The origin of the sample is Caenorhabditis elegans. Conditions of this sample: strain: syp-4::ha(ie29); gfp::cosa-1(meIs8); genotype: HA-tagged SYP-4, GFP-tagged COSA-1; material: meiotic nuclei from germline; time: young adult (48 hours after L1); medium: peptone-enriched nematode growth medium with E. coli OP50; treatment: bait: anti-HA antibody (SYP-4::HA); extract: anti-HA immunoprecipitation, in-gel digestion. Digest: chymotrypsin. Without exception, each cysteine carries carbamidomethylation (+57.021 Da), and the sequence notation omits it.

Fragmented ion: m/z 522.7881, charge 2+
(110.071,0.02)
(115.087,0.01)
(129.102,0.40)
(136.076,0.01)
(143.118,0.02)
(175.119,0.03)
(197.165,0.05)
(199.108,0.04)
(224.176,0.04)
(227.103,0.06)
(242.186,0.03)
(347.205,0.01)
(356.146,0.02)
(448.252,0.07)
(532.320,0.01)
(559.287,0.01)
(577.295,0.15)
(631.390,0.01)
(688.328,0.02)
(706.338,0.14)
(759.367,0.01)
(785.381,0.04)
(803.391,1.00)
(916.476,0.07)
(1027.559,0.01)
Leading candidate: KLPEETATR - 0.99
Mods: none; Error: +0.5 ppm; Share of listed intensity explained: 75%; Backbone bonds with an ion: 7 of 8; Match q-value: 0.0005; Protein match: Probable glycylpeptide N-tetradecanoyltransferase (nmt-1, P46548); Taxon: Caenorhabditis elegans; Neutral mass: 1043.562 Da; Specificity: one end was not made by the enzyme
What each peak is: 803.39 -> y7, 577.30 -> y5, 706.34 -> y6, 448.25 -> y4, 916.48 -> y8, 227.10 -> int PE, 199.11 -> int PE-CO, 224.18 -> b2-H2O, 785.38 -> y7-H2O, 175.12 -> y1, 242.19 -> b2, 356.15 -> int PEE, 688.33 -> y6-H2O, 347.21 -> y3, 559.29 -> y5-H2O